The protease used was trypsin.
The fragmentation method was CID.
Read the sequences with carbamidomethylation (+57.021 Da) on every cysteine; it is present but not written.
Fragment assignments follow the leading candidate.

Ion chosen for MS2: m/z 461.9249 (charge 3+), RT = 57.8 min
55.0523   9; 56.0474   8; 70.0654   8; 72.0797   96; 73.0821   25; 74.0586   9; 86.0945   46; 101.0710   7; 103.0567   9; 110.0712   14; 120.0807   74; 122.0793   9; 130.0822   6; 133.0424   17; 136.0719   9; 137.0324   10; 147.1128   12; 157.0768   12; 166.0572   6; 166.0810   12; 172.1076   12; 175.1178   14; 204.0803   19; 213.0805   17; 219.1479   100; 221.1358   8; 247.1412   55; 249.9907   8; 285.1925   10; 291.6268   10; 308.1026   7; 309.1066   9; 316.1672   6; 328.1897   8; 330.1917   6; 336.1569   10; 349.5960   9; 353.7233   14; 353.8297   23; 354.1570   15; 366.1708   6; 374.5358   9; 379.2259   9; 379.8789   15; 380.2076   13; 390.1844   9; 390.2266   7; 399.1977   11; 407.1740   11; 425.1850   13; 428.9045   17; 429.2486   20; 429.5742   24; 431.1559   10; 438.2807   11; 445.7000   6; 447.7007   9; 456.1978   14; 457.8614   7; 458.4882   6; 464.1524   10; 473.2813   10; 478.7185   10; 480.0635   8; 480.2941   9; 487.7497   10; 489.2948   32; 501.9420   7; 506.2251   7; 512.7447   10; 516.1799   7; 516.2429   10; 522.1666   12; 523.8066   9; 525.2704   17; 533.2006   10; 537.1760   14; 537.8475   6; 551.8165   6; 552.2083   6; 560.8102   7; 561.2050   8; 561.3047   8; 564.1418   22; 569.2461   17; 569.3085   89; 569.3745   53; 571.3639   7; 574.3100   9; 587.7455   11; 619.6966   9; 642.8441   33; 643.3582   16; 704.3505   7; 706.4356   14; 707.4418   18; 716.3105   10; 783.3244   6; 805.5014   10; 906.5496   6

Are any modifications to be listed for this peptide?
No reportable modification.

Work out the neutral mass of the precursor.
1382.753 Da, obtained as 3 × (m/z − 1.00728).

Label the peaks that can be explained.
175.12: y1; 569.37: y5; 285.19: y5++; 706.44: y6; 353.72: y6++; 805.50: y7; 906.55: y8; 489.29: y9++; 569.31: y10++; 379.88: y10+++; 642.84: y11++; 247.14: b2; 407.17: b3; 480.29: y9-H2O++; 399.20: b7-H2O++; 560.81: b10-H2O++; 219.15: a2; 308.10: internal FC; 70.07: Imm-P; 72.08: Imm-V; 74.06: Imm-T; 86.09: Imm-L/I; 110.07: Imm-H; 120.08: Imm-F; 133.04: Imm-C(cam)

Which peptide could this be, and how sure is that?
{"VFCATVHPLLAR": "confident"}